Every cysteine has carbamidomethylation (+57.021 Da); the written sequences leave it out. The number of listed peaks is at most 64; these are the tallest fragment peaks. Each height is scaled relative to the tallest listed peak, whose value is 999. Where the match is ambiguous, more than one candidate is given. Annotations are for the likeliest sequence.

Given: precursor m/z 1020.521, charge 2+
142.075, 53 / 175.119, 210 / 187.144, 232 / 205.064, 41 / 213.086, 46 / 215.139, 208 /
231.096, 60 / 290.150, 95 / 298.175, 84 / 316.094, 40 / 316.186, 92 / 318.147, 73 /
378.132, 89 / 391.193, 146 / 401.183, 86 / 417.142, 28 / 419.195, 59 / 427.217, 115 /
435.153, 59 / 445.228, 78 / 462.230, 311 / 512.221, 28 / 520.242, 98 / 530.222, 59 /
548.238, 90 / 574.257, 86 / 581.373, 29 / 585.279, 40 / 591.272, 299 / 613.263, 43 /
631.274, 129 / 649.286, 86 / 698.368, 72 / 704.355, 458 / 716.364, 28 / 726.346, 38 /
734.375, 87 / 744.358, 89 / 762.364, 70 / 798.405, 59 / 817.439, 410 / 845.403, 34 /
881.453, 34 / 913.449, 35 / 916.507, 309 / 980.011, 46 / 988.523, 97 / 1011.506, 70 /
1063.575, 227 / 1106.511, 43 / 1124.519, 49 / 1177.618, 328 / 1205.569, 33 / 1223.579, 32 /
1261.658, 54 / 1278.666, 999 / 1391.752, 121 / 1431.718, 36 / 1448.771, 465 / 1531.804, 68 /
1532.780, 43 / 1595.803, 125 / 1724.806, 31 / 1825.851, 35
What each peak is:
1278.67	y11
1448.77	y13
704.36	y6
817.44	y7
1177.62	y10
462.23	y4
916.51	y8
591.27	y5
187.14	a2
1063.58	y9
175.12	y1
215.14	b2
391.19	y3
631.27	b6-H2O
1595.80	y14
1391.75	y12
427.22	b4-H2O
988.52	precursor-CH4SO 2+
316.19	b3
378.13	internal-TEM[+15.9949]
744.36	b7-H2O
734.38	a7
649.29	b6
574.26	b5-H2O
298.18	b3-H2O
445.23	b4
318.15	internal-M[+15.9949]GI
698.37	b7-CH4SO
762.36	b7
1011.51	precursor-H2O 2+
1531.80	y14-CH4SO
231.10	internal-TE
798.41	y14 2+
419.20	internal-M[+15.9949]GIT
435.15	internal-TEM[+15.9949]G
1124.52	b10
213.09	internal-TE-H2O
1106.51	b10-H2O
205.06	internal-M[+15.9949]G
913.45	y16 2+
881.45	y16-CH4SO 2+
845.40	b8-H2O
Hits:
1) TLTEM[+15.9949]GITNFVILEATDR: very high, 99%
Modifications: oxidation on M5 | Monoisotopic mass: 2039.0245 Da | Share of listed intensity explained: 86% | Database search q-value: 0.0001

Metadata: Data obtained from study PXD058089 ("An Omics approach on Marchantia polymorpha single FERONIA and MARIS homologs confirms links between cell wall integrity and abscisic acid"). The sample is from Marchantia polymorpha. Sample conditions: run type: fraction series; material: thallus with rhizoids; pooled conditions: Tak-1, Tak-2, Mpfer-1, Mpmri-1; extract: strong cation exchange fractionation; fraction: SCX fraction 6. Digestion enzyme: trypsin. The peptide ions were fragmented by HCD; the mass spectrometer was Q Exactive Plus.